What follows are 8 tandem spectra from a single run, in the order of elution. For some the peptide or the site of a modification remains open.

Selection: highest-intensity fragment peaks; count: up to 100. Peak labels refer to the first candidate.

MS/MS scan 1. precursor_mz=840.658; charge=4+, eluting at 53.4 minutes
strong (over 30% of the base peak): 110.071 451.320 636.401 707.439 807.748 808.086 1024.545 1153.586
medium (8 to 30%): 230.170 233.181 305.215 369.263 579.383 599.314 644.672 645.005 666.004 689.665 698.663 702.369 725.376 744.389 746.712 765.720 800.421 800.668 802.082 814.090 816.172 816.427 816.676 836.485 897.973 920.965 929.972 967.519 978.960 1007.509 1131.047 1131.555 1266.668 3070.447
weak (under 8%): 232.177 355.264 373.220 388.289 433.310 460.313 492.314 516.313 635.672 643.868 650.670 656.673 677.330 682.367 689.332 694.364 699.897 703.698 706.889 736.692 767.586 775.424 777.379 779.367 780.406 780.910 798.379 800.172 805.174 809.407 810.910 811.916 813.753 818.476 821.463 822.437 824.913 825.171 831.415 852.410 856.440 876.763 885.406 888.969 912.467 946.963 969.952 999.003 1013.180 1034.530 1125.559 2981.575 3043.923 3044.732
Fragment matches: 110.071 [immonium H], 305.215 [cleaved tag], 369.263 [b1++], 433.310 [y1-H2O], 451.320 [y1], 492.314 [b3++], 579.383 [y2], 636.401 [y3], 643.868 [b6++], 698.663 [b13+++], 702.369 [y10++], 706.889 [b8-H3PO4++], 707.439 [y4], 779.367 [b15+++], 798.379 [b16+++], 816.172 [prec-H3PO4++++], 816.427 [prec-H3PO4++++ isotope], 816.676 [prec-H3PO4++++ 2nd isotope], 818.476 [y5-H2O], 836.485 [y5], 929.972 [b12-H3PO4++], 967.519 [y6], 969.952 [b12-H2O++], 978.960 [b12++], 1007.509 [y7-NH3], 1024.545 [y7], 1153.586 [y8], 1266.668 [y9]
ID: (tmtpro)-K(tmtpro)M(ox)VSSEGS(ph)TESEHLEGMEAGQK(tmtpro)
Posterior probability: 70%
Lower-ranked matches: (tmtpro)-K(tmtpro)M(ox)VSS(ph)EGSTESEHLEGMEAGQK(tmtpro), probability 5%; (tmtpro)-K(tmtpro)M(ox)VS(ph)SEGSTESEHLEGMEAGQK(tmtpro), probability 5%
Localization is not certain.

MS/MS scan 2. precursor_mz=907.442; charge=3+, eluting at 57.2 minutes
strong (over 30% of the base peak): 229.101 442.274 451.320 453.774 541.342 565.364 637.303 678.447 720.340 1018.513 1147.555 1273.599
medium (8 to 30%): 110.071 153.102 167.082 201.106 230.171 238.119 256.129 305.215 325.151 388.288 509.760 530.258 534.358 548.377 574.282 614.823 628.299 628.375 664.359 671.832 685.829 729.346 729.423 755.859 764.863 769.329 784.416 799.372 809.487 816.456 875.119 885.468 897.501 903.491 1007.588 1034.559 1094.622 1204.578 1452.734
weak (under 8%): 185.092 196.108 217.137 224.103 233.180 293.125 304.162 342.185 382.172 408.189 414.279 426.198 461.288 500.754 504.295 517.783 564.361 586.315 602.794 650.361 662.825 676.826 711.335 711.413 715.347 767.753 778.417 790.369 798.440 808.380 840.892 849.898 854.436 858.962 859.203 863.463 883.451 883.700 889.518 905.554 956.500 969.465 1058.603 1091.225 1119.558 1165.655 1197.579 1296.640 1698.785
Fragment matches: 110.071 [immonium H], 167.082 [int(PS-H2O)], 185.092 [int(PS)], 201.106 [int(PM-CO)], 229.101 [int(PM)], 238.119 [int(PSA-H2O)], 256.129 [int(PSA)], 305.215 [cleaved tag], 342.185 [int(PMI)], 414.279 [a1], 442.274 [b1], 451.320 [y1], 453.774 [y5++], 500.754 [b7-H2O++], 504.295 [y6++], 509.760 [b7++], 541.342 [b2], 565.364 [y2], 574.282 [b8++], 602.794 [b9++], 628.375 [b3], 637.303 [b10-H3PO4++], 678.447 [y3], 685.829 [b11-H3PO4++], 711.413 [b4-H2O], 729.346 [b12-H3PO4++], 729.423 [b4], 764.863 [b13-H3PO4++], 769.329 [b12-H2O++], 798.440 [b5-H2O], 808.380 [b14-H3PO4++], 809.487 [y4], 816.456 [b5], 885.468 [b6-H2O], 889.518 [y5-NH3], 903.491 [b6], 1007.588 [y6], 1018.513 [b7], 1094.622 [y7], 1119.558 [a8], 1147.555 [b8], 1165.655 [y8], 1204.578 [b9], 1273.599 [b10-H3PO4]
ID: (tmtpro)-HVSTSSDEGS(ph)PSASTPMINK(tmtpro)
Posterior probability: 99%

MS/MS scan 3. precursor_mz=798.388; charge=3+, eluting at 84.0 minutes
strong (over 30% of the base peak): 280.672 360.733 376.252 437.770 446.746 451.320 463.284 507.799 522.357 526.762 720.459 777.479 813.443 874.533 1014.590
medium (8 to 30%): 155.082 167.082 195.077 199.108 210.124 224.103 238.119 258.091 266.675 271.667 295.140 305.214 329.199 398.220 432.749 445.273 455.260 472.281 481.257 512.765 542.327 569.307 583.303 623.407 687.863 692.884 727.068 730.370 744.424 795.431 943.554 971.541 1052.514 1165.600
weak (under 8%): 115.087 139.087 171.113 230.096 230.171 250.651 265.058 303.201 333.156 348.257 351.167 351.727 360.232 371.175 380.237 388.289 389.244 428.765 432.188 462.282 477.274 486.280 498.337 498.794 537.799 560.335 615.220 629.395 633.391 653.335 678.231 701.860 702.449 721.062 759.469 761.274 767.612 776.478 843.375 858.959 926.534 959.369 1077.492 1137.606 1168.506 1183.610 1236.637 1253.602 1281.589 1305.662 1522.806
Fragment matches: 155.082 [int(PG)], 171.113 [int(PT-CO)], 199.108 [int(PT)], 230.096 [int(PC(cam)-CO)], 258.091 [int(PC(cam))], 265.058 [int(S(ph)P)], 303.201 [y3-H2O++], 305.214 [cleaved tag], 348.257 [a1], 351.727 [y4-H2O++], 360.733 [y4++], 371.175 [int(PC(cam)L)], 376.252 [b1], 380.237 [y5-H2O++], 389.244 [y5++], 428.765 [y6-H2O++], 437.770 [y6++], 445.273 [b2-H2O], 451.320 [y1], 463.284 [b2], 472.281 [y7-H3PO4++], 507.799 [y8-H3PO4++], 522.357 [y2], 542.327 [b3-H2O], 560.335 [b3], 623.407 [y3], 692.884 [y11-H3PO4++], 702.449 [y4-H2O], 720.459 [y4], 744.424 [b5], 759.469 [y5-H2O], 777.479 [y5], 813.443 [b6-H3PO4], 874.533 [y6], 943.554 [y7-H3PO4], 1014.590 [y8-H3PO4], 1168.506 [b8], 1183.610 [b9-H3PO4], 1281.589 [b9]
ID: (tmtpro)-ASPPSS(ph)PC(cam)LAS(ph)PGPTAK(tmtpro)
Posterior probability: 98%

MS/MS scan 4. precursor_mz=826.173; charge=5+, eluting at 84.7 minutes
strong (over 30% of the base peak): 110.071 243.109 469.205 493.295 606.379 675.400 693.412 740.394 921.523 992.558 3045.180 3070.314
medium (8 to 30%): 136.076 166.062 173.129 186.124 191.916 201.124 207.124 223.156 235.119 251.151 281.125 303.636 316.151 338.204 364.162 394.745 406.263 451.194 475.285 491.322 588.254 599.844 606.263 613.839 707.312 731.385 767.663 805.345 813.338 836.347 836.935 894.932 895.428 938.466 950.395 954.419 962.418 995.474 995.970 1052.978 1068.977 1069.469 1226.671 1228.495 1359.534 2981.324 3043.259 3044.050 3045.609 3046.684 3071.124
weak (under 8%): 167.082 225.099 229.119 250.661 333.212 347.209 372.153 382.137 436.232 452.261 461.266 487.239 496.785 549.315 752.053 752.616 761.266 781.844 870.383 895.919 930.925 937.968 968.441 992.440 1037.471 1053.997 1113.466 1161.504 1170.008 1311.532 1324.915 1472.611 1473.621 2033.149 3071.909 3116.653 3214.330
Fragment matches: 110.071 [immonium H], 136.076 [immonium Y], 173.129 [int(SL-CO)], 201.124 [int(SL)], 207.124 [int(PH-CO)], 223.156 [int(LH-CO)], 225.099 [y2-H2O], 229.119 [int(LD)], 235.119 [int(PH)], 243.109 [y2], 251.151 [int(LH)], 303.636 [y5++], 316.151 [int(SLD)], 364.162 [int(HPE)], 372.153 [y3], 406.263 [b1], 436.232 [int(GQLH)], 451.194 [y4-H2O], 469.205 [y4], 475.285 [b2-H2O], 493.295 [b2], 588.254 [y5-H2O], 606.263 [y5], 606.379 [b3], 613.839 [b9++], 675.400 [b4-H2O], 693.412 [b4], 707.312 [y6], 740.394 [b12-H3PO4++], 813.338 [y13++], 836.347 [y7], 894.932 [b14++], 895.428 [b14++ isotope], 921.523 [b6], 950.395 [y8], 962.418 [y16++], 992.558 [b7], 995.970 [b16++], 1052.978 [b17++], 1068.977 [y18++], 1069.469 [y18++ isotope], 1113.466 [y9], 1161.504 [y20-NH3++], 1170.008 [y20++], 1226.671 [b9], 1228.495 [y10], 1311.532 [y11-CH4SO]
ID: (tmtpro)-TSLSLDAPHPSS(ph)PNSDNVGQLHIM(ox)DYNETHPEHS
Posterior probability: 75%
Lower-ranked matches: (tmtpro)-TSLSLDAPHPS(ph)SPNSDNVGQLHIM(ox)DYNETHPEHS, probability 20%
Localization is not certain.

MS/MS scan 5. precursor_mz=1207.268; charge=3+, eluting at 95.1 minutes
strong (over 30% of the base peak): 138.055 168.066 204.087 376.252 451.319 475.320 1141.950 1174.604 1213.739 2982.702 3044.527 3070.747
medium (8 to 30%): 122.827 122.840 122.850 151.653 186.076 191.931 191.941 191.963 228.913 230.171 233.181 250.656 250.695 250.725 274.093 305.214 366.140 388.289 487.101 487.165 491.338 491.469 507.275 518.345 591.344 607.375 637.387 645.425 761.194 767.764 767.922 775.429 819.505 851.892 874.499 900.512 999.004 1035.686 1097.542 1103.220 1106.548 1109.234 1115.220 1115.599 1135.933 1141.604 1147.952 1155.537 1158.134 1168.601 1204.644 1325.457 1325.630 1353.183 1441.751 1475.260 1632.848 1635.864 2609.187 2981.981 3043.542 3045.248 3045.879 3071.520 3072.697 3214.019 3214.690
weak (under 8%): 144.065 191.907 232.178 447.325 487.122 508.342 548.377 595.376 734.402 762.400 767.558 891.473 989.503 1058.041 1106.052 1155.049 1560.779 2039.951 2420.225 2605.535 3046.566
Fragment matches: 305.214 [cleaved tag], 376.252 [b1], 447.325 [a2], 451.319 [y1], 475.320 [b2], 508.342 [y2], 595.376 [y3], 607.375 [y6++], 900.512 [b6], 999.004 [y12++], 1115.599 [b9], 1174.604 [prec-H3PO4+++], 1213.739 [y6]
ID: (tmtpro)-AVPNVDAGSIIS(ph)DTERS(ph)DDGK(tmtpro)ESGK(tmtpro)
Posterior probability: 50%
Lower-ranked matches: (tmtpro)-AVPNVDAGSIIS(ph)DT(ph)ERSDDGK(tmtpro)ESGK(tmtpro), probability 25%; (tmtpro)-AVPNVDAGS(ph)IISDTERS(ph)DDGK(tmtpro)ESGK(tmtpro), probability 5%
Localization is not certain.

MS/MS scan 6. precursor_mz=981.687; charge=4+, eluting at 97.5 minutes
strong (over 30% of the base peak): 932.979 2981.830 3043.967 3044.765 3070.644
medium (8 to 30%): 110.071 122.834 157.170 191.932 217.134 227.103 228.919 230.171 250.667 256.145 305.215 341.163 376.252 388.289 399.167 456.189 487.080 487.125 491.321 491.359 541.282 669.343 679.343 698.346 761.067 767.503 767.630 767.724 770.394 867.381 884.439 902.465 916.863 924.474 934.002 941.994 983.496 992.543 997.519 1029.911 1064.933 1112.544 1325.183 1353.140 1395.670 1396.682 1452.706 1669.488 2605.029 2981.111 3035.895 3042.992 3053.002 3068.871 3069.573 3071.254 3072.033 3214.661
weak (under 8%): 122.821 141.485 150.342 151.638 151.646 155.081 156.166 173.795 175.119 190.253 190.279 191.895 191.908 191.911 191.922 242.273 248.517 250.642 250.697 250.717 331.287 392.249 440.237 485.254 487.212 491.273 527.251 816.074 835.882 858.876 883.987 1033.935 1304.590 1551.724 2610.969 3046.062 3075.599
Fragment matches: 110.071 [immonium H], 175.119 [y1], 305.215 [cleaved tag], 440.237 [y3], 541.282 [y4], 669.343 [y6], 679.343 [b3], 698.346 [y12++], 770.394 [y7], 867.381 [b13-H3PO4++], 884.439 [y8], 997.519 [y9], 1064.933 [b16++], 1112.544 [y10], 1395.670 [y12], 1396.682 [y12 isotope], 1452.706 [y13]
ID: (tmtpro)-NMEM(ox)SET(ph)PESHGTPEAPFVGPWDLNTGATHQR
Posterior probability: 40%
Lower-ranked matches: (tmtpro)-NMEM(ox)S(ph)ETPESHGTPEAPFVGPWDLNTGATHQR, probability 30%; (tmtpro)-NMEM(ox)SETPESHGT(ph)PEAPFVGPWDLNTGATHQR, probability 10%; (tmtpro)-NMEM(ox)SETPES(ph)HGTPEAPFVGPWDLNTGATHQR, probability 5%
Localization is not certain.

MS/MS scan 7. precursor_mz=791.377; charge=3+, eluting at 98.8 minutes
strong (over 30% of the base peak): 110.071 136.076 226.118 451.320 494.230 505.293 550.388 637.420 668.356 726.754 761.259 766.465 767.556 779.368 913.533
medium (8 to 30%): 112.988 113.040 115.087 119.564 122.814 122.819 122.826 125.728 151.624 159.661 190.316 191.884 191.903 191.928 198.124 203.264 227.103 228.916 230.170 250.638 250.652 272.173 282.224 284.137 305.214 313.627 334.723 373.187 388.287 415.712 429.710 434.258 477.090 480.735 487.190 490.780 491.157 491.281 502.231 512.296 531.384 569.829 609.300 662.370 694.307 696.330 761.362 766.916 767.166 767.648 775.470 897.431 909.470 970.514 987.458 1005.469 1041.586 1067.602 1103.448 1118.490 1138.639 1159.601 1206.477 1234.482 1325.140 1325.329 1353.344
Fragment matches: 305.214 [cleaved tag], 373.187 [int(PQF)], 451.320 [y1], 502.231 [int(PQFE)], 512.296 [y6-H2O++], 550.388 [y2], 569.829 [y7++], 637.420 [y3], 766.465 [y4], 913.533 [y5], 1041.586 [y6], 1138.639 [y7], 1234.482 [b8]
ID: (tmtpro)-GAC(cam)ST(ph)PEM(ox)PQFESVK(tmtpro)
Posterior probability: 55%
Lower-ranked matches: (tmtpro)-GAC(cam)S(ph)TPEM(ox)PQFESVK(tmtpro), probability 40%
Localization is not certain.

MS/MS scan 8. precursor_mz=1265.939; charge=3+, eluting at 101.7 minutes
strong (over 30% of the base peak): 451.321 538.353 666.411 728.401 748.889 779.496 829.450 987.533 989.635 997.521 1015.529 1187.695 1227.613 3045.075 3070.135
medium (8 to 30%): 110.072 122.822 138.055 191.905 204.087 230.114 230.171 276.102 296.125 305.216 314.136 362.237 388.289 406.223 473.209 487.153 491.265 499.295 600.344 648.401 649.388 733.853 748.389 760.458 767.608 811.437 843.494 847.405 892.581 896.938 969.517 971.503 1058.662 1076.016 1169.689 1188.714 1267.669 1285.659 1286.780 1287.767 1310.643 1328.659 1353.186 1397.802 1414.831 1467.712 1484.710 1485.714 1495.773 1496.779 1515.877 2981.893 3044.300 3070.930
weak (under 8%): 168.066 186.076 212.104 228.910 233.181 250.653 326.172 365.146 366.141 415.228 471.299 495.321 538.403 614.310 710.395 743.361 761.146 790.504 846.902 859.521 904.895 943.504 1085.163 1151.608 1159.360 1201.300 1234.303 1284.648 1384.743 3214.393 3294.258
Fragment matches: 110.072 [immonium H], 212.104 [int(TQ-H2O)], 230.114 [int(TQ)], 276.102 [int(M(ox)Q)], 296.125 [int(PDT-H2O)], 305.216 [cleaved tag], 314.136 [int(PDT)], 326.172 [int(PEV)], 362.237 [b1], 406.223 [b5-H2O++], 415.228 [b5++], 451.321 [y1], 471.299 [a2], 473.209 [int(PEVM(ox))], 495.321 [y6++], 499.295 [b2], 538.353 [y2], 600.344 [b3], 614.310 [b8++], 648.401 [y3-H2O], 649.388 [y3-NH3], 666.411 [y3], 710.395 [b4-H2O], 728.401 [b4], 748.389 [y10-NH3++], 748.889 [y10-NH3++ isotope], 779.496 [y4], 811.437 [b5-H2O], 829.450 [b5], 892.581 [y5], 904.895 [b13++], 987.533 [a6], 989.635 [y6], 997.521 [b6-H2O], 1015.529 [b6], 1058.662 [y7-H3PO4], 1187.695 [y8-H3PO4], 1227.613 [b8], 1267.669 [y8-H2O], 1310.643 [b9-H2O], 1328.659 [b9], 1384.743 [y9], 1414.831 [y10-H3PO4], 1484.710 [b11-H3PO4], 1485.714 [y23-H3PO4++], 1495.773 [y10-NH3], 1496.779 [y10-NH3 isotope], 1515.877 [y11-H3PO4]
ID: (tmtpro)-GHTQTWPDTSS(ph)PEVM(ox)QTQVES(ph)PLLQSK(tmtpro)
Posterior probability: 85%
Lower-ranked matches: (tmtpro)-GHTQTWPDTS(ph)SPEVM(ox)QTQVES(ph)PLLQSK(tmtpro), probability 15%
Localization is not certain.

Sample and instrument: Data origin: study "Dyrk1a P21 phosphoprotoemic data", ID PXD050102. The sample was sourced from Mus musculus. The study characterises knock-in mice carrying a human autism-linked Dyrk1a frameshift mutation (I48K) and tests whether early chronic lithium treatment rescues their phenotypes. Whole-brain phospho-proteomes were compared between wild-type and mutant mice, vehicle- or lithium-treated, at postnatal day 21. Only two fraction runs are deposited, so each run likely holds several conditions. Experimental condition: material: whole brain; time: postnatal day 21; extract: phosphopeptide immunoaffinity enrichment. Peptides were generated by digestion with trypsin. The spectra come from Orbitrap Fusion, and fragmentation was by HCD.